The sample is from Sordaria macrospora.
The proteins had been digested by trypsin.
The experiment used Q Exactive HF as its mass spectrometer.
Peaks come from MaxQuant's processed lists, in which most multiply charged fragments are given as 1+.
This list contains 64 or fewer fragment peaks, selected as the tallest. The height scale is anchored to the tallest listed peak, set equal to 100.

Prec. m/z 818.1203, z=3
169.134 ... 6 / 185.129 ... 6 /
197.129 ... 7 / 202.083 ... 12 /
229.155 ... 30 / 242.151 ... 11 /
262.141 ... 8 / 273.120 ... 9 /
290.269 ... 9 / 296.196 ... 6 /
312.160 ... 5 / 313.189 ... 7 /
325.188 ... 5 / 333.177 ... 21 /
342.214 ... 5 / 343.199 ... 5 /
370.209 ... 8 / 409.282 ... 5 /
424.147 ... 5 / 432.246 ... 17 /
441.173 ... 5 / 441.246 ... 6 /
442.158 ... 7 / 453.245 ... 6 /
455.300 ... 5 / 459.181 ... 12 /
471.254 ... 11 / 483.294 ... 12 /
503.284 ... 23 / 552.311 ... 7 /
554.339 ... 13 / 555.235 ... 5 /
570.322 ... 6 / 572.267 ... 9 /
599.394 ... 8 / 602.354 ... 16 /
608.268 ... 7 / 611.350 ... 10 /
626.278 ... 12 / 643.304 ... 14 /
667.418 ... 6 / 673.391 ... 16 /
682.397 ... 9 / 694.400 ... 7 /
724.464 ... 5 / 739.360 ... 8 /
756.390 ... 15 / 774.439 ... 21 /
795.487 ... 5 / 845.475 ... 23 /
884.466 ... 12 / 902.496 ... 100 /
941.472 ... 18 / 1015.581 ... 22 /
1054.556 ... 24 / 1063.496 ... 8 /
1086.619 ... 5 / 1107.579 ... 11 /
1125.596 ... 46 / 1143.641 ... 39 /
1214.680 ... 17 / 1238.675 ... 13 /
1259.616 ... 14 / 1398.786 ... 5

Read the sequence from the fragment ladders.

From precursor m/z 818.1203 and charge 3+, the neutral mass comes to 2451.339 Da.

y series, reading in from the C-terminus, initial value water plus a proton (19.018):
y2 262.141: +243.123 = possibly D + K, or R + S (order not shown)
y3 333.177: +71.036 = A
y4 432.246: +99.069 = V
y5 503.284: +71.038 = A
y6 602.354: +99.070 = V
y7 673.391: +71.037 = A
y8 774.439: +101.048 = T
y9 845.475: +71.036 = A
y10 902.496: +57.021 = G
y11 1015.581: +113.085 = L/I
y12 1086.619: +71.038 = A
y13 1143.641: +57.022 = G
y14 1214.680: +71.039 = A
What is left from the last y ion to MH+: 1237.67 = a stretch of undetermined residues

Starting from a proton (1.007), the b series reads from the N-terminus:
b2 202.083: +201.076 = possibly N + S (order not shown)
b3 273.120: +71.037 = A
b ion 459.181: +186.061 = possibly W, or A + D, or E + G (order not shown)
b ion 572.267: +113.086 = L/I
b ion 643.304: +71.037 = A
b ion 756.390: +113.086 = L/I
b ion 941.472: +185.082 = possibly A + N, or G + Q (order not shown)
b ion 1054.556: +113.084 = L/I
b ion 1125.596: +71.040 = A
b ion 1238.675: +113.079 = L/I

These singly charged ions give only part of the sequence: {201.076}A{186.061}LAL{185.082}LALAGALGATAVAVA{243.123}. I and L are not distinguished.

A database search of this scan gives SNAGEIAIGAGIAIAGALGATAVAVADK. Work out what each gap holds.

201.076: SN, 201.075 by calculation
186.061: GE, 186.064 by calculation
185.082: GAG, 185.080 by calculation
243.123: DK, 243.122 by calculation
Its calculated mass is 2451.333 Da, and the precursor gives 2451.339.

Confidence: 0.99
Ion assignments: 185.129 -> int IA | 202.083 -> b2 | 242.151 -> int AIG | 262.141 -> y2 | 273.120 -> b3 | 313.189 -> int AIGA | 333.177 -> y3 | 343.199 -> int LGAT | 432.246 -> y4 | 441.173 -> b5-H2O | 442.158 -> b5-NH3 | 459.181 -> b5 | 503.284 -> y5 | 572.267 -> b6 | 602.354 -> y6 | 626.278 -> b7-NH3 | 643.304 -> b7 | 673.391 -> y7 | 739.360 -> b8-NH3 | 756.390 -> b8 | 774.439 -> y8 | 845.475 -> y9 | 902.496 -> y10 | 941.472 -> b11 | 1015.581 -> y11 | 1054.556 -> b12 | 1086.619 -> y12 | 1107.579 -> b13-H2O | 1125.596 -> b13 | 1143.641 -> y13 | 1214.680 -> y14 | 1238.675 -> b14